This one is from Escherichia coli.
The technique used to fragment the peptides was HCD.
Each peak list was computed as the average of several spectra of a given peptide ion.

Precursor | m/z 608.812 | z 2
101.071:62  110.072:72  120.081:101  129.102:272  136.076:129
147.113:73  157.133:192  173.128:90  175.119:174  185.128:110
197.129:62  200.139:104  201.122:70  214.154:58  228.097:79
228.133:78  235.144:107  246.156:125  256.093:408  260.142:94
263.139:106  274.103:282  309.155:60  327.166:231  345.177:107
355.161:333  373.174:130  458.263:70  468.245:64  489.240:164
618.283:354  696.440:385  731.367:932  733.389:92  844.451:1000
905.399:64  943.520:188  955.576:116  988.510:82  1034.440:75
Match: N(+0.98)GTVILENEAR
Confidence: high
Runners-up: none close
Modified residues: deamidation on N1
Chemical formula: C50H85N15O20
Calculated mass: 1215.6095 Da
Protein match: Allantoinase (allB, P77671)
Location: 9-19
Organism: Escherichia coli
Peak labels:
m/z 173.128: int. TV-CO
m/z 175.119: y1
m/z 201.122: int. TV
m/z 246.156: y2
m/z 256.093: b3-H2O
m/z 274.103: b3
m/z 345.177: a4
m/z 355.161: b4-H2O
m/z 373.174: b4
m/z 468.245: b5-H2O
m/z 489.240: y4
m/z 618.283: y5
m/z 731.367: y6
m/z 844.451: y7
m/z 943.520: y8